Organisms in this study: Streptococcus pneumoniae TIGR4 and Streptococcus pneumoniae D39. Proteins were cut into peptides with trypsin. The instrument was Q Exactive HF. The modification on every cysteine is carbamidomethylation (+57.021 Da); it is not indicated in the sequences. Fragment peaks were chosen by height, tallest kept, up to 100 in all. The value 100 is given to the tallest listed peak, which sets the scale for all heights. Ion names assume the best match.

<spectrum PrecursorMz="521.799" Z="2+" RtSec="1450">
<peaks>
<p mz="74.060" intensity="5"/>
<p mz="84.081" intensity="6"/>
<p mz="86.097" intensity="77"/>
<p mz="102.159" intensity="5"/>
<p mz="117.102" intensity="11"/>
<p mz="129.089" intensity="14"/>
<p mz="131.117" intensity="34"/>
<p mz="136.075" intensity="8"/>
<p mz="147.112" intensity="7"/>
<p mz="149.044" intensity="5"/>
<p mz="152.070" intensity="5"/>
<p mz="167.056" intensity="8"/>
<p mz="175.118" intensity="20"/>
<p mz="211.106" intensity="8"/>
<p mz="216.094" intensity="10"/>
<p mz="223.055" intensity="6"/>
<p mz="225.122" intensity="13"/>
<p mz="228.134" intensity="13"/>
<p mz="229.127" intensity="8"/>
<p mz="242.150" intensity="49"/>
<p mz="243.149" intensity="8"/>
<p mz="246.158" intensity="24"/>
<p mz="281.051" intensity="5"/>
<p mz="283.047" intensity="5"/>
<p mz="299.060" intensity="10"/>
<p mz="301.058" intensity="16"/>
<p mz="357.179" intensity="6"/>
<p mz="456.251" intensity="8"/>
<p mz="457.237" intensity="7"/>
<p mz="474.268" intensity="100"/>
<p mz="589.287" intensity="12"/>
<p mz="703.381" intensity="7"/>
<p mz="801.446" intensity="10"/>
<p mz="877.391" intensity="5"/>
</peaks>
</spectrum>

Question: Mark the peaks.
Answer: {"175.12": "y1 +R", "474.27": "y4 +PTT", "589.29": "y5 +D", "801.45": "y7 +VL", "242.15": "b2 +LQ", "456.25": "y4-H2O", "457.24": "y4-NH3", "229.13": "y4-NH3 2+", "225.12": "b2-NH3", "228.13": "internal-QV", "74.06": "imm T", "86.10": "imm L/I"}

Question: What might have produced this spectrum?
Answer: LQVLDPTTR, probability 0.99

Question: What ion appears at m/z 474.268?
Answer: m/z 474.268 is identified as y4, representing the last 4 residues (PTTR), charge 1+.

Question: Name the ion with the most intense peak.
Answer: That's y4 at m/z 474.268, in other words the last 4 residues (PTTR), charge 1+.

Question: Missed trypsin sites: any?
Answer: There are none.